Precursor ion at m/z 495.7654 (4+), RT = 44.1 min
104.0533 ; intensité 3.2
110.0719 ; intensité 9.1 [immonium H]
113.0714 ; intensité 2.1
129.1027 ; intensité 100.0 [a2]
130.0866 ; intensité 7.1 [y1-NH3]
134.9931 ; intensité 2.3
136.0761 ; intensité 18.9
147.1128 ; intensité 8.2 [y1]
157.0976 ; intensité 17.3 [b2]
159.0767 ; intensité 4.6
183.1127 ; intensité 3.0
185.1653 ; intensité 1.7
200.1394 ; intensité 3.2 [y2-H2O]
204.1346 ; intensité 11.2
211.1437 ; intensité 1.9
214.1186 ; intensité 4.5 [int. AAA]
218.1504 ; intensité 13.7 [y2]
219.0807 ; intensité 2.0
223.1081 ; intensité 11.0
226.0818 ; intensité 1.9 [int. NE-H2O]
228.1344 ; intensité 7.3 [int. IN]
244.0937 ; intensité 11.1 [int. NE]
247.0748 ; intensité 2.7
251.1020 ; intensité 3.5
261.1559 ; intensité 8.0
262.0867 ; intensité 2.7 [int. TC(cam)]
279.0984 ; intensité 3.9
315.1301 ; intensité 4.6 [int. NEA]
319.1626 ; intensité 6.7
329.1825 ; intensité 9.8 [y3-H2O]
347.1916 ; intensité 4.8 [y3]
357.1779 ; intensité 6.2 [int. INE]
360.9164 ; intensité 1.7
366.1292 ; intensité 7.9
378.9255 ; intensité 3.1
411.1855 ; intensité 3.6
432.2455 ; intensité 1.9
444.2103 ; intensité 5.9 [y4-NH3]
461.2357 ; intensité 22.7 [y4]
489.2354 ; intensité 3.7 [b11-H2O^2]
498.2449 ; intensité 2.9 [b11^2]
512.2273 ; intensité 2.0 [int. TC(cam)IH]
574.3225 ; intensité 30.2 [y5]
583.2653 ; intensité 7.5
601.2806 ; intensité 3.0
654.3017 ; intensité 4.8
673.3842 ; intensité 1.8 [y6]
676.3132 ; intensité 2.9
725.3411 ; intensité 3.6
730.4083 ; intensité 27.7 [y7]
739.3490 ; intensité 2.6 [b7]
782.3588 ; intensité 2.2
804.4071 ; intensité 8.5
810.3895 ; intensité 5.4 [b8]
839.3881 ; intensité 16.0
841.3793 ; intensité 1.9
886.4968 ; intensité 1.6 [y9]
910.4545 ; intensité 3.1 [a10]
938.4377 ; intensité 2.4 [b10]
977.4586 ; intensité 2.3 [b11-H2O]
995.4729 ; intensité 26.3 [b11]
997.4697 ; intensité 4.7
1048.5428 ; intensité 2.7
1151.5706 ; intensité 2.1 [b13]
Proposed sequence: GVTC(cam)IHAAAGGVGVGVINEAK
Match confidence: confident
Lower-ranked matches: none close
Elemental formula: C84H142N26O27S; Error: +3.4 ppm; Bond coverage: 14 of 20; From protein: ABC transporter substrate-binding protein PnrA-like domain-containing protein (HMPREF9195_00118, A0AA87THL6)

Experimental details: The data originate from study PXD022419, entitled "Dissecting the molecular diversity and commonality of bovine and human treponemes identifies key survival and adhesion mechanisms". Experimental condition: material: cell pellet. Protease: trypsin. Acquired on Q Exactive.